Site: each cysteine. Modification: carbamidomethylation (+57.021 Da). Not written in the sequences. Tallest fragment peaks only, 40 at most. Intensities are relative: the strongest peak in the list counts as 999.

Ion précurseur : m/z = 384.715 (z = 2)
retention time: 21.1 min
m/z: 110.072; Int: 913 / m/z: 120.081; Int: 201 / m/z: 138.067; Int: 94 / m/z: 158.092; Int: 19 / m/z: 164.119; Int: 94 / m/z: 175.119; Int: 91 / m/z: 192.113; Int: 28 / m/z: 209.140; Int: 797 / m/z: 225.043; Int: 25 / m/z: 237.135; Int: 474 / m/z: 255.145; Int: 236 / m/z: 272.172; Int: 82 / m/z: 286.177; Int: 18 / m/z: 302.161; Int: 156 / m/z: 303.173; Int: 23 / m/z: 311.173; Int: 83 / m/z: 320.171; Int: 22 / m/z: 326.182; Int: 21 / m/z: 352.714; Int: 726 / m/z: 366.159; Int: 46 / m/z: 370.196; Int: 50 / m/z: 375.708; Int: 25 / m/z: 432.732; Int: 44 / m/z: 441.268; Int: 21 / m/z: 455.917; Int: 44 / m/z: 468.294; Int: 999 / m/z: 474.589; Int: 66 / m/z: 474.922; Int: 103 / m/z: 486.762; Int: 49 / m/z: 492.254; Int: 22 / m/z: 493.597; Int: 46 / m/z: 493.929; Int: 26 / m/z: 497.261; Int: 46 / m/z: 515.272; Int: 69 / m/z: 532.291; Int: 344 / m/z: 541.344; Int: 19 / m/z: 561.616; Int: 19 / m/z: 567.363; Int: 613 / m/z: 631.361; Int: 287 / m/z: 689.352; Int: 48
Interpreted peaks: y1 175.119; y2 272.172; y4 532.291; y5 631.361; b2 237.135; y1-NH3 158.092; y2-NH3 255.145; y4-CH4SO 468.294; y5-CH4SO 567.363; b3-CH4SO 320.171; b3-H2O 366.159; a2 209.140; precursor-CH4SO^2 352.714; precursor-H2O^2 375.708; Imm-H 110.072
Assignment: HVM[+15.9949]LPR
ID confidence: 0.98
Modifications: oxidation on M3 | Formula: C33H57N11O8S | Explained intensity: 80% | From protein: Cyclin-dependent kinases regulatory subunit 2 (CKS2, P33552) | Location: 21-26 | Precursor neutral mass: 767.415 Da

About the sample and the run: This one is from Homo sapiens. enzyme=trypsin. Fragment ions were generated by HCD.